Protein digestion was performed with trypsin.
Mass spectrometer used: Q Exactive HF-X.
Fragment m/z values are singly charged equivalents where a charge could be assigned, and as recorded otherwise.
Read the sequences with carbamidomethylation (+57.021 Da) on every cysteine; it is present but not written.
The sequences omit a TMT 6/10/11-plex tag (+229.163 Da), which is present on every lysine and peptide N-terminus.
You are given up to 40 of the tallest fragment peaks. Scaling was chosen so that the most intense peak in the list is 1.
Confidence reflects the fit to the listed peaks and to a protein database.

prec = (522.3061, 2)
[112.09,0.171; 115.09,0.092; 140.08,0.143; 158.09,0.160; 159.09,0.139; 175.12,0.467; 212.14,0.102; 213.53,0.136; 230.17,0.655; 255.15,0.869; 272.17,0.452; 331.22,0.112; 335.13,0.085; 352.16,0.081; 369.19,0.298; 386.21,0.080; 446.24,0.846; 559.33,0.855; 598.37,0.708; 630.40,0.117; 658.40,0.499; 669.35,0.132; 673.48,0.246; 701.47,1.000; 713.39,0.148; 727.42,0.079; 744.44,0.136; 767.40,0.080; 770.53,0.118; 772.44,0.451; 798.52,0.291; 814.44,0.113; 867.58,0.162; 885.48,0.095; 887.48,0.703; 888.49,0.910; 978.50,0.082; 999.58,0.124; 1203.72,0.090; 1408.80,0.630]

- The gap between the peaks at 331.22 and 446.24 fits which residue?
  The gap comes to 115.02. The residue that fits is aspartate (D), residue mass 115.03.

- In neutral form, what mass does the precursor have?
  1042.598 Da, calculated as (m/z − 1.00728) × 2.

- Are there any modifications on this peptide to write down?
  No, nothing to report.

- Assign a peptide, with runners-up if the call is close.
  TDLVNPR
Probability: 99%

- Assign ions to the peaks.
  175.12: y1, 272.17: y2, 386.21: y3, 598.37: y5, 713.39: y6, 331.22: b1, 446.24: b2, 559.33: b3, 658.40: b4, 772.44: b5, 158.09: y1-NH3, 255.15: y2-NH3, 369.19: y3-NH3, 630.40: a4, 744.44: a5, 112.09: Imm-R-NH3, 230.17: whole tag

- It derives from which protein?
  Nidogen-1 (NID1, P14543), residues 1061 to 1067; the same sequence is also encoded elsewhere (other genes: 1).

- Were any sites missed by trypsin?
  Missed sites: 0.

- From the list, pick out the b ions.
  b1, b2, b3, b4 and b5.

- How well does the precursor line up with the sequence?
  Calc. m/z 522.3060, error +0.2 ppm.